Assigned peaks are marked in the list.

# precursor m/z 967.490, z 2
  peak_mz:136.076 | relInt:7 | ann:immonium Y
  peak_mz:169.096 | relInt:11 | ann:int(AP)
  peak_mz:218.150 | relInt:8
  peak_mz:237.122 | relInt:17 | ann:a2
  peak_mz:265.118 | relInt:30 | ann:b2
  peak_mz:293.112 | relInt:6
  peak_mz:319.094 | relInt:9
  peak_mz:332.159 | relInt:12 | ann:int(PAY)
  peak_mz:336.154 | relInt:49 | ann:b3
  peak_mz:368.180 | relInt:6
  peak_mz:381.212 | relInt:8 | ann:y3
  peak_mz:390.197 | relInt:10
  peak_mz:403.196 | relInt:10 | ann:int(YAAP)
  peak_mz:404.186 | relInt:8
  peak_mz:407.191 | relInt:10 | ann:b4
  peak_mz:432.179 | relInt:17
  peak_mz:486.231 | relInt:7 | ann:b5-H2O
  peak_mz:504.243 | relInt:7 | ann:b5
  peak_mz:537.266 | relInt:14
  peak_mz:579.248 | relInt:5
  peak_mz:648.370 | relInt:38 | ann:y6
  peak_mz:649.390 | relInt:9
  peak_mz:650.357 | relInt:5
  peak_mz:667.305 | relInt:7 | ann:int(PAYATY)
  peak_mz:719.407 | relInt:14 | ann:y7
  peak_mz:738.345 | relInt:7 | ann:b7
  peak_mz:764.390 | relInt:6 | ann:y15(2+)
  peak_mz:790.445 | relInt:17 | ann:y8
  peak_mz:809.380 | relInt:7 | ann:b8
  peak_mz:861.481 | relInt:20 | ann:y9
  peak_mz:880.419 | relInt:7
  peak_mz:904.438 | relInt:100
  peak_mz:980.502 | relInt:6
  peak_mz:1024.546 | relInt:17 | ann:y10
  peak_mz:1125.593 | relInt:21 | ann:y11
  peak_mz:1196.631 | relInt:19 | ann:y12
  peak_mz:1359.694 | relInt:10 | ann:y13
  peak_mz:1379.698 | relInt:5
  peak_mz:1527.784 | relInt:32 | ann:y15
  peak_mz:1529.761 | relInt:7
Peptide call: TYAAPAYATYAAAPAVAYK
Confidence in the match: confident, 99%
Mods: none
Elemental formula: C92H132N20O26
Calculated monoisotopic mass: 1932.9622 Da
Explained intensity: 63%
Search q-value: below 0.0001
Protein: Uncharacterized protein (A0A7M6W8E5)
Residues: 179-197
Taxon: Nasonia vitripennis
Observed mass: 1932.965 Da
Stretches of unproven order: T1-Y2, P14-V16, A17-K19

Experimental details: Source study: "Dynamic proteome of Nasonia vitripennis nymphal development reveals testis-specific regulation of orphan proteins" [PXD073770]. Source organism: Nasonia vitripennis. The peptides result from digestion with trypsin. What were the spectra measured on? Q Exactive HF.